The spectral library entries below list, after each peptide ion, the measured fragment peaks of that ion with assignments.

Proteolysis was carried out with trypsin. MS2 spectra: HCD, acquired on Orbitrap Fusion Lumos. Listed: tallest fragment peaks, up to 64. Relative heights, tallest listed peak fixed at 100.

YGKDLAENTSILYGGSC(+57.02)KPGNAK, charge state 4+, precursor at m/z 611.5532
129.103 21 y1-H2O
130.087 4 y1-NH3
136.076 59 immonium Y
147.114 9 y1
171.077 4
173.129 17
186.125 5 internal GK
198.088 5 internal NT-H2O
199.181 11 internal IL-CO
201.124 14 y2-NH3
216.099 7 internal NT
218.151 5 y2
221.093 5 b2
227.177 7 internal IL
249.161 18 internal LY-CO
277.156 6 internal LY
284.162 6
310.675 9
314.209 7 internal SIL
355.072 5
389.194 5 b7++
412.258 6
446.215 8 b8++
459.729 8 y9++
464.216 6 b4
474.233 4
486.270 34 y5
487.735 9 b9-H2O++
488.239 52 y10++
496.740 9 b9++
509.239 5
517.750 4
522.246 9
531.252 11 b10-H2O++
550.278 5
569.772 97 y11++
577.301 10 b5
602.800 7
603.050 5
607.054 9 parent-H2O++++
607.303 13 parent-NH3++++
607.554 13 parent-NH3++++ 13C
614.366 5 y6
626.315 100 y12++
648.338 20 b6
682.857 41 y13++
726.373 44 y14++
728.368 4
774.396 6 y7
776.896 13 y15++
777.387 27 b7
805.444 7
824.913 4 y16-H2O++
825.409 7 y16-NH3++
833.918 8 y16++
861.427 4 y8
876.482 7
891.425 13 b8
918.449 8 y9
975.471 33 y10
1061.494 8 b10-H2O
1079.504 6 b10
1138.535 17 y11
1251.619 5 y12
How sure: 99%

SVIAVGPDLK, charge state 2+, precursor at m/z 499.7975
84.045 7
84.081 11 immonium K-NH3
86.097 100 immonium L/I
87.056 4
101.071 3
102.055 5
104.053 5
110.072 7
120.081 21
126.092 3
129.103 27 y1-H2O
130.087 4 y1-NH3
130.100 5
131.097 6
136.076 23
141.103 4
143.118 8 internal AV-CO
147.113 9 y1
157.134 15 internal IA-CO
159.092 9
159.113 70 a2
170.061 4
171.114 3 internal AV
171.150 3
173.129 4
175.120 8
183.150 3
185.129 13 internal IA
185.166 9 internal VI-CO
187.108 26 b2
187.145 3
199.181 16
201.124 10 internal DL-CO
207.114 3
213.088 3 internal PD
213.161 5 internal VI
217.136 3
226.120 4
227.176 4
229.119 4 internal DL
233.166 4
240.135 3
249.124 4
260.198 8 y2
270.110 3 internal GPD
300.193 12 b3
350.136 3
356.680 3
371.231 7 b4
392.687 4
472.279 5 y4
514.300 4
529.300 24 y5
581.270 3
610.297 6
622.356 3
624.352 4
628.369 24 y6
644.340 5
653.345 3
699.406 28 y7
723.380 3
772.354 6
812.490 21 y8
How sure: 99%

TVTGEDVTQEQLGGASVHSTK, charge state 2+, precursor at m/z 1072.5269
147.113 7 y1
152.057 16
159.077 6 internal TG
173.129 43 a2
201.124 27 b2
248.161 9 y2
288.120 20 internal TGE
302.099 9 internal GED
302.172 13 b3
335.194 37 y3
341.183 6 b4-H2O
385.136 6
403.147 56 internal TGED
454.241 8 y4-H2O
470.226 10 b5-H2O
472.253 59 y4
474.221 11
484.205 10
488.236 7 b5
502.216 21
567.242 10
571.321 13 y5
585.253 35 b6-H2O
603.264 34 b6
658.353 31 y6
666.311 7
684.321 24 b7-H2O
702.331 17 b7
729.390 11 y7
767.358 6
785.370 10 b8-H2O
786.410 27 y8
803.381 8 b8
825.424 7 y9-H2O
828.914 6 y16++
834.507 6
843.433 100 y9
860.365 6
913.431 8 b9-H2O
921.946 12 y18++
931.438 6 b9
956.517 54 y10
963.466 8 y19-H2O++
963.963 10 y19-NH3++
972.470 29 y19++
1042.473 7 b10-H2O
1060.482 8 b10
1062.473 7
1063.518 13 parent-H2O++
1064.022 24 parent-NH3++
1067.550 20 y11-NH3
1083.473 17
1084.577 27 y11
1188.538 6 b11
1195.600 9 y12-H2O
1213.617 46 y12
1324.651 15 y13-NH3
1341.674 24 y13
1425.709 8 y14-NH3
1442.723 58 y14
1541.791 9 y15
1542.792 10 y15 13C
1656.818 6 y16
1657.820 7 y16 13C
How sure: 99%

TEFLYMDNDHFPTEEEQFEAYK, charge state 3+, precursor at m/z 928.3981
120.081 21 immonium F
129.103 5 y1-H2O
136.076 10 immonium Y
140.071 9
147.113 6 y1
159.092 12
168.066 4
185.093 6
185.165 6
203.103 60 a2
213.160 7
231.098 100 b2
233.166 20 internal FL-CO
258.161 3
261.160 10 internal FL
277.119 4 internal EF
310.177 10 y2
312.229 6
360.157 4 b3-H2O
369.193 11
378.167 66 b3
381.215 10 y3
387.204 5
424.224 4 internal FLY
444.226 5
458.276 7
463.257 6 a4
473.241 4 b4-H2O
486.273 5
491.252 12 b4
510.258 5 y4
533.241 8
539.299 3
557.310 4
654.315 3 b5
657.326 6 y5
685.811 4 y11++
744.711 3
760.273 7
776.268 4
785.379 3 y6
827.875 4 y13++
914.427 4 y7
923.337 10
926.485 4
942.410 7 y15++
999.923 14
1036.422 7
1043.469 5 y8
1065.443 32 y17++
1099.574 7
1116.062 41
1133.532 8
1138.469 6 y18-NH3++
1146.975 62 y18++
1151.580 23
1183.489 5
1201.115 6
1203.518 25 y19++
1263.625 5
1268.544 4 y20-NH3++
1277.052 31 y20++
1370.613 28 y11
1517.681 5 y12
How sure: 99%

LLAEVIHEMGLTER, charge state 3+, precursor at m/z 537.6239
102.055 3 immonium E
110.072 7 immonium H
116.071 3
120.081 13
129.103 6
136.076 7
147.113 4
149.045 7
157.134 4 internal LA-CO
159.092 3
173.093 5 internal AE-CO
175.119 8 y1
185.129 4 internal LA
185.165 3
199.181 83 a2
200.140 4
201.087 13 internal AE
201.124 4 internal EV-CO
215.140 3 internal LT
221.085 4
227.176 27 b2
228.135 4
229.119 3 internal EV
243.135 3
251.151 3 internal IH
281.052 15
298.213 3 b3
299.063 21
300.156 18 internal AEV
301.060 4
314.172 4 internal LAE
359.030 3
385.246 3
405.211 4 y3
413.241 7 internal LAEV
415.038 9
416.263 3
417.036 3
418.221 3
486.734 29 y8++
503.109 5
522.305 3
529.347 3
531.305 3
542.294 3
543.276 14 y9++
550.300 6
575.317 10 y5
592.810 12 y10++
648.326 5 y11-H2O++
655.379 3
657.331 14 y11++
662.373 4
679.342 6
683.844 3 y12-H2O++
692.850 100 y12++
702.403 3
706.357 16 y6
749.391 26 y13++
815.488 3
835.399 24 y7
961.549 3
972.458 32 y8
1085.542 7 y9
How sure: 99%